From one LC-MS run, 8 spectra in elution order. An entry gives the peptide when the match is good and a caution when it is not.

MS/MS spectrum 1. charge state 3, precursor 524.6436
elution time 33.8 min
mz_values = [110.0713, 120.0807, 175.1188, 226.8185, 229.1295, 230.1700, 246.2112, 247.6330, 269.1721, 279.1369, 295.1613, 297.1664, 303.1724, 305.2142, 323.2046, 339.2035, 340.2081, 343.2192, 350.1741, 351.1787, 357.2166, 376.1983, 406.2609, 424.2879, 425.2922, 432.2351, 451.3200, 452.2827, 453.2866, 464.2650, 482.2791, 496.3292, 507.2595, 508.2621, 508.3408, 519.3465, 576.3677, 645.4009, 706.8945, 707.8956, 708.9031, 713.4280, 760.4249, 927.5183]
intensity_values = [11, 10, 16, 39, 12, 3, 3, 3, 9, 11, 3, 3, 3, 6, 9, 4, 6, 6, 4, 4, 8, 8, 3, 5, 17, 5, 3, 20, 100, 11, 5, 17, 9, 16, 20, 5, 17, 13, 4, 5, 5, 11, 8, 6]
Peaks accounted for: 508.34 is y2; 576.37 is b3; 645.40 is y3; 110.07 is immonium H; 464.27 is b6++; 713.43 is b4; 323.20 is y3++; 357.22 is b4++; 760.42 is y4; 927.52 is b6; 305.21 is intact tag; 519.35 is b2; 451.32 is y1; 406.26 is b1
Possible peptides:
#1 [+304.2071]-TIGHVDHGK[+304.2071] (very strong)
Mods: a TMTpro tag on the N-terminus and a TMTpro tag on K9
Stretches of unproven order: none

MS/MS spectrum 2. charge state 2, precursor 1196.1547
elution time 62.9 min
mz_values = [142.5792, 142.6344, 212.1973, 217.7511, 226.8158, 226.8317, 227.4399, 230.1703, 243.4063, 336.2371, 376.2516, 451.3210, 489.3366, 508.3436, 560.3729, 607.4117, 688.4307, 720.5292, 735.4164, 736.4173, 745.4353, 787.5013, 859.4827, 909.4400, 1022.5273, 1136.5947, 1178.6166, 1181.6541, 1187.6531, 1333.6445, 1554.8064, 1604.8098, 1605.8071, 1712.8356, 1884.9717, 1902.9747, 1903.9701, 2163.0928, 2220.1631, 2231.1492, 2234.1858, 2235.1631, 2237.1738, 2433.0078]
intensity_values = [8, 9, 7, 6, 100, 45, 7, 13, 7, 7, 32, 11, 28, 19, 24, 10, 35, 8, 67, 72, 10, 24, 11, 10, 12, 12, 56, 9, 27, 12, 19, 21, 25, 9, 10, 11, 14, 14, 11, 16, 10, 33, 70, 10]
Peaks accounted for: 688.43 is b4; 376.25 is b1; 489.34 is b2; 1187.65 is parent-NH3++; 1605.81 is y13 isotope; 560.37 is b3; 787.50 is b5; 1604.81 is y13; 508.34 is y2; 1903.97 is y16 isotope; 1333.64 is y10; 1902.97 is y16; 859.48 is y5; 451.32 is y1; 607.41 is y3; 1884.97 is y16-H2O
Possible peptides:
#1 [+304.2071]-AIAQVGTISANSDETVGK[+304.2071], carrying a sodium ion in place of a proton (+21.982 Da) at an undetermined site (strong)

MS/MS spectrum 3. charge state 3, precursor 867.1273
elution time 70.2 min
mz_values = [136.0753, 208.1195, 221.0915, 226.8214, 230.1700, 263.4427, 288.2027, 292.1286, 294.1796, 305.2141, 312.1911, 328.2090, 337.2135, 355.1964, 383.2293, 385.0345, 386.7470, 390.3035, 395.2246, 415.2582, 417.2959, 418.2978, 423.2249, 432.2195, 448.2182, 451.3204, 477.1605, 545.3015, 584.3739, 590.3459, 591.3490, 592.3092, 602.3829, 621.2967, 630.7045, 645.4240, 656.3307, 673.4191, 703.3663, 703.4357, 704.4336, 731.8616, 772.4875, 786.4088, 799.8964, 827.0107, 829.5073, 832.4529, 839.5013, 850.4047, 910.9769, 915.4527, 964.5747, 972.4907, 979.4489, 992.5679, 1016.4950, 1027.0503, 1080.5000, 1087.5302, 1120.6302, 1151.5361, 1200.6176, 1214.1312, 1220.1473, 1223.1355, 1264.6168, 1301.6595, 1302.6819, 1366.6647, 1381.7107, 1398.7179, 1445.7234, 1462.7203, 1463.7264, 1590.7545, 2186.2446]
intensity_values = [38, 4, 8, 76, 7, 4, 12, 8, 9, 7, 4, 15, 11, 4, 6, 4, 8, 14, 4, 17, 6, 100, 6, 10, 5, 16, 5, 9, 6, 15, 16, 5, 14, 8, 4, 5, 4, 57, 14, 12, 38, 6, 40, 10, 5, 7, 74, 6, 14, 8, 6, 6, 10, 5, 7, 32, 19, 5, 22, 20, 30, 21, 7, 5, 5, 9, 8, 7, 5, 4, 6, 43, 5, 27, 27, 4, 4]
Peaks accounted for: 418.30 is b1; 829.51 is b6; 673.42 is b4; 772.49 is b5; 136.08 is immonium Y; 992.57 is b7; 1120.63 is b8; 1080.50 is y9; 1016.50 is y9-CH4SO; 602.38 is b3; 390.30 is a1; 703.37 is y6; 964.57 is a7; 432.22 is y3; 786.41 is y7-CH4SO; 294.18 is int PTL-H2O; 545.30 is y4; 221.09 is int GY; 292.13 is int YQ; 850.40 is y7; 305.21 is intact tag; 979.45 is y8; 584.37 is b3-H2O; 915.45 is y8-CH4SO; 645.42 is a4; 448.22 is int VGYQ; 355.20 is int PSAV; 312.19 is int PTL
Possible peptides:
#1 [+304.2071]-IPSAVGYQPTLSTEM[+15.9949]GTLQER with an M+1 precursor (strong)
Mods: a TMTpro tag on the N-terminus and oxidation on M15
Stretches of unproven order: P2-S3, P9-S12, G16-T17, Q19-R21

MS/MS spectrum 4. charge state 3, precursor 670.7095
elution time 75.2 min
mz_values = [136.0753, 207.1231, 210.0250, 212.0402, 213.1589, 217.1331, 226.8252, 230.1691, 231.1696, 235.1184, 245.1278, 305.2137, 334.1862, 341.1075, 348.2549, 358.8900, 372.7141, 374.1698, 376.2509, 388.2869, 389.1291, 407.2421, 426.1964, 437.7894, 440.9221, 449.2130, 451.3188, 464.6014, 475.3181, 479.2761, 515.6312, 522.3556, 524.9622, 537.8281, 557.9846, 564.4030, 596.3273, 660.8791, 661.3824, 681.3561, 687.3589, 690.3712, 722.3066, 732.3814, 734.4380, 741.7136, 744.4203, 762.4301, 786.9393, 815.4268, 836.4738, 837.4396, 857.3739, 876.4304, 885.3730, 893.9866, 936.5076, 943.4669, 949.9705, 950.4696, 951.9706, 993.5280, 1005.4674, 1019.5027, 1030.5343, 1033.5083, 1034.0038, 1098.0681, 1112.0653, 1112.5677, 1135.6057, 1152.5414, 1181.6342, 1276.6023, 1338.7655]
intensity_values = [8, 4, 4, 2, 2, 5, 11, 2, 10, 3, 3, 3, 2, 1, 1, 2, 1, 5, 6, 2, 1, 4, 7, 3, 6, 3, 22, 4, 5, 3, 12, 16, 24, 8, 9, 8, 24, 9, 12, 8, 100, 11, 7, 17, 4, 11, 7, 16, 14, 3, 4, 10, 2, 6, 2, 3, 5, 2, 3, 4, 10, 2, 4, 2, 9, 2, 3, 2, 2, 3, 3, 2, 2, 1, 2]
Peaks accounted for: 451.32 is y1; 522.36 is y2; 661.38 is y10++ isotope; 690.37 is b5; 837.44 is b6; 660.88 is y10++; 376.25 is b1; 936.51 is b7; 305.21 is intact tag; 993.53 is b8; 348.25 is a1; 1276.60 is b11
Possible peptides:
#1 [+304.2071]-AAGADFVGAD[-18.0106]DLVAK[+304.2071] (weak)
#2 [+304.2071]-AAGADFVGADD[-18.0106]LVAK[+304.2071] (weak)

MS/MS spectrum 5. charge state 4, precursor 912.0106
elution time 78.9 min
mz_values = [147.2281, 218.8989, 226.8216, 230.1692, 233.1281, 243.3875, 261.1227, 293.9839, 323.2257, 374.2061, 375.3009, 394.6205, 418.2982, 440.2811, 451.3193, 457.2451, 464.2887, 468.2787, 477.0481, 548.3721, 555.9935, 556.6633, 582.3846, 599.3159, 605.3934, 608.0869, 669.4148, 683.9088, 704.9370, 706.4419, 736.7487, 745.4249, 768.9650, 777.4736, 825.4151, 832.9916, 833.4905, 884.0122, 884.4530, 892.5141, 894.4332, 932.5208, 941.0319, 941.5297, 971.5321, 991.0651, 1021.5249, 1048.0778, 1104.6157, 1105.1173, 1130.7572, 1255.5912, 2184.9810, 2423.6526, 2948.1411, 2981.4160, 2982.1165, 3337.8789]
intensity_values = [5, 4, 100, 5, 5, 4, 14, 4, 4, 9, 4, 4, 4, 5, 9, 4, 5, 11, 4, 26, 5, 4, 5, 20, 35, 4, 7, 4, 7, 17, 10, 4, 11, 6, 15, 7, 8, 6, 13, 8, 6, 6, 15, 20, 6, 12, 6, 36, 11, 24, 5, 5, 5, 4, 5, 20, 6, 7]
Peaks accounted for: 1048.08 is b14++; 605.39 is y3; 548.37 is y2; 1105.12 is b15++ isotope; 941.53 is b12++; 706.44 is y4; 991.07 is b13++; 768.97 is b9++; 1104.62 is b15++; 451.32 is y1; 374.21 is int LPY; 833.49 is b10++; 892.51 is y6; 704.94 is b8++; 669.41 is b7++; 777.47 is y5; 884.01 is b11++; 932.52 is b12-H2O++; 582.38 is b5++
Possible peptides:
#1 [+304.2071]-AK[+304.2071]IELSSAQQ[+0.9840]TDVNLPYITADATGPK[+304.2071] (moderate)
#2 [+304.2071]-AK[+304.2071]IELSSAQQTDVN[+0.9840]LPYITADATGPK[+304.2071] (very weak)

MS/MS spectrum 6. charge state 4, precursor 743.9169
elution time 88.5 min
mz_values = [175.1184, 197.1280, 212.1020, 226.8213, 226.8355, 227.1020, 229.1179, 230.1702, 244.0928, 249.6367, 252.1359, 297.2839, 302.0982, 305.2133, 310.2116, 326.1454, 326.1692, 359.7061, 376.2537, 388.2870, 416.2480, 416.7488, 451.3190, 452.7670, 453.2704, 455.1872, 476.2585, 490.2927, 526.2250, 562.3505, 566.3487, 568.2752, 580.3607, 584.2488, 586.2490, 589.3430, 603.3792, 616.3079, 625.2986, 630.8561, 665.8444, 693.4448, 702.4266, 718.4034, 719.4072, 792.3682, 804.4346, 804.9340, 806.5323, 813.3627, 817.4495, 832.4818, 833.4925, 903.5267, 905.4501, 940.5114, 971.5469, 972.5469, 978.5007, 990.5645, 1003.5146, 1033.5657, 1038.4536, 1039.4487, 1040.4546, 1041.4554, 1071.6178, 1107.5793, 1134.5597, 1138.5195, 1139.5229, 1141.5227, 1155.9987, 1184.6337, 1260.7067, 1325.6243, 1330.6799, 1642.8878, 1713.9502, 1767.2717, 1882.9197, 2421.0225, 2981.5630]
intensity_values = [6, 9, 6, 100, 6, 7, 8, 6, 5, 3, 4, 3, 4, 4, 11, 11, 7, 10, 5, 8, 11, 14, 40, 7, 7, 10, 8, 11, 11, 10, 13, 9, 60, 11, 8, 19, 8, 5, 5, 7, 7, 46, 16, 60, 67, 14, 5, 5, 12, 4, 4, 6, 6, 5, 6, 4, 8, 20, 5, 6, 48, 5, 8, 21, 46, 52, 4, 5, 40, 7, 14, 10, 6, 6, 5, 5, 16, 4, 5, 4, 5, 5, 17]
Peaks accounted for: 580.36 is y2; 1003.51 is b10; 693.44 is y3; 451.32 is y1; 1134.56 is b11; 589.34 is b6; 1330.68 is b13; 702.43 is b7; 806.53 is y4; 326.15 is int PNN; 310.21 is int PVI; 455.19 is int PNNE; 562.35 is y2-H2O; 476.26 is b5; 665.84 is b13++; 630.86 is y8++; 616.31 is b12++; 1260.71 is y8; 817.45 is b8; 302.10 is int DAD; 305.21 is intact tag
Possible peptides:
#1 HGPLALIDADMPVIVVAPNNELLEK[+304.2071] (very strong)
Mods: a TMTpro tag on K25
Stretches of unproven order: H1-A5, A9-D10, I14-A17, P18-E21

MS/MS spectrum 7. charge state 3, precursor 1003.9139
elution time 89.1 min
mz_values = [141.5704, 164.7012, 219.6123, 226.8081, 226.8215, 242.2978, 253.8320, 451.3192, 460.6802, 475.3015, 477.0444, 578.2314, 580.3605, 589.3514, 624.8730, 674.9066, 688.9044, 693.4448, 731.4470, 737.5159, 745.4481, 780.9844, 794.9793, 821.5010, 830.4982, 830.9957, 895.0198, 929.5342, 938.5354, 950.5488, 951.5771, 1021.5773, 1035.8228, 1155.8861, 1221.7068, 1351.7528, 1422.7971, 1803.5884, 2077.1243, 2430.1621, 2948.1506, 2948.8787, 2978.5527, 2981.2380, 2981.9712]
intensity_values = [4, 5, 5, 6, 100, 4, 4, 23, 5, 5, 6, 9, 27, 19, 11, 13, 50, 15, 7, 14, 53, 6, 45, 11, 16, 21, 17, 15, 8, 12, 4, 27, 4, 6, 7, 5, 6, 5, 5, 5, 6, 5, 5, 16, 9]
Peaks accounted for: 745.45 is b8++; 688.90 is b7++; 794.98 is b9++; 580.36 is y2; 1021.58 is y6; 451.32 is y1; 831.00 is b10++ isotope; 589.35 is b5++; 895.02 is b11++; 830.50 is b10++; 929.53 is b12-H2O++; 693.44 is y3; 737.52 is b1; 950.55 is y5; 624.87 is b6++; 821.50 is y4; 938.54 is b12++; 1221.71 is y8; 475.30 is b3++
Possible peptides:
#1 [+304.2071]-K[+304.2071]PDLDAQLVAESIAQ[+0.9840]QLEK[+304.2071] (strong)
Mods: a TMTpro tag on the N-terminus, a TMTpro tag on K1, deamidation on Q15 and a TMTpro tag on K19
Stretches of unproven order: P2-D3, L4-D5

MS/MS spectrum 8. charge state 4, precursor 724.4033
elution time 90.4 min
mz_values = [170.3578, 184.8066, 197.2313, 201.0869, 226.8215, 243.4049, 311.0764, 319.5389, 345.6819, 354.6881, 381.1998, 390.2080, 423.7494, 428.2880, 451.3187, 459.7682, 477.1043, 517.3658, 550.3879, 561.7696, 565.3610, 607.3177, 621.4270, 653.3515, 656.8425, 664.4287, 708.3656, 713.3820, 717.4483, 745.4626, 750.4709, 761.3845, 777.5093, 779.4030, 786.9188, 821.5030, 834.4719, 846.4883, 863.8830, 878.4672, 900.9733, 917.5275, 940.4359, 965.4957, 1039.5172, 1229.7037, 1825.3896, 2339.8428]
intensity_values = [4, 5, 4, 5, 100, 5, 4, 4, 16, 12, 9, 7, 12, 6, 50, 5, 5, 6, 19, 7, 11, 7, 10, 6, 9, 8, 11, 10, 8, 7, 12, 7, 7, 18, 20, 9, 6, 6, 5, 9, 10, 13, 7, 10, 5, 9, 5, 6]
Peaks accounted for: 451.32 is y1; 917.53 is b6; 565.36 is y2; 1229.70 is b9; 664.43 is y3; 717.45 is b4; 777.51 is y4; 517.37 is b2; 846.49 is b5
Possible peptides:
#1 [+304.2071]-VLAEQ[+0.9840]ALAQPTTDELMTLVNK[+304.2071] (strong)
Mods: a TMTpro tag on the N-terminus, deamidation on Q5 and a TMTpro tag on K21
Stretches of unproven order: V1-L2, A3-E4, L7-Q9, P10-T17

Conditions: Protease used: trypsin. The instrument used was Orbitrap Fusion Lumos.